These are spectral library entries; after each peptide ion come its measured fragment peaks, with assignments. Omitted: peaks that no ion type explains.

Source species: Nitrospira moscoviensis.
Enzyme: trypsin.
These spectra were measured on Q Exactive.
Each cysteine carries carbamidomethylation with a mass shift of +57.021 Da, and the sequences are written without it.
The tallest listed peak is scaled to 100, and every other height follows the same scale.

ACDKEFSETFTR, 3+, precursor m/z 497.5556
120.080 100 imm F
158.092 17 y1-NH3
175.118 62 y1
204.080 20 a2
232.074 18 b2
259.139 18 y2-NH3
276.165 32 y2
423.231 35 y3
524.281 60 y4
604.237 13 b5
635.309 9 y5-H2O
653.324 28 y5
Confidence: secure, 99%